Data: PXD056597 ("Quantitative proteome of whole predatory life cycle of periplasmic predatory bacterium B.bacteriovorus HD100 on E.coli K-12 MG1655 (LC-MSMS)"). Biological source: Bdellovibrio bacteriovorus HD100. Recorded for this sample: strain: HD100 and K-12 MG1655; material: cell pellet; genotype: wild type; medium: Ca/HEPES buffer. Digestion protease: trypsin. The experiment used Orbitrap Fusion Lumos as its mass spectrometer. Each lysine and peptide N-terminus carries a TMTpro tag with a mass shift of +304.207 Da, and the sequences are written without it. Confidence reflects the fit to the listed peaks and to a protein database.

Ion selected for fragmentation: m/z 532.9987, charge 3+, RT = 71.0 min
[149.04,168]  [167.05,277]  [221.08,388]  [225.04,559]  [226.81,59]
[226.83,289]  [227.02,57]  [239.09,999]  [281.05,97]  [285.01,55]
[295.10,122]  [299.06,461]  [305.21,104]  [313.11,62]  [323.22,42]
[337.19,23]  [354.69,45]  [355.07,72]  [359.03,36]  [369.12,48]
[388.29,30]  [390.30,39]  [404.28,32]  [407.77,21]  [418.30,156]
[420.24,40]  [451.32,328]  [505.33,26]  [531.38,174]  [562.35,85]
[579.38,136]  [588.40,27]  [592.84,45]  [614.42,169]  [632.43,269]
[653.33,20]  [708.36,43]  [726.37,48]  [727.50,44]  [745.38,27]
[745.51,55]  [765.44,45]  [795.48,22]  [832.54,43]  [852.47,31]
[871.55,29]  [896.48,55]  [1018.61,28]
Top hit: LLTLSGEQK 0.99
Mods: only the fixed ones | Elemental formula: C59[13C]14H127N13[15N]4O21 | Mass error: -0.1 ppm | Share of listed intensity explained: 29% | Bond coverage: 7 of 8 | Species: Bdellovibrio bacteriovorus | Measured neutral mass: 1595.974 Da | Residues whose order the peaks leave open: G6-E7
What each peak is: 305.21 = intact tag | 390.30 = a1 | 418.30 = b1 | 451.32 = y1 | 531.38 = b2 | 562.35 = y2-NH3 | 579.38 = y2 | 614.42 = b3-H2O | 632.43 = b3 | 727.50 = b4-H2O | 745.51 = b4 | 765.44 = y4 | 832.54 = b5 | 852.47 = y5 | 871.55 = b6-H2O | 1018.61 = b7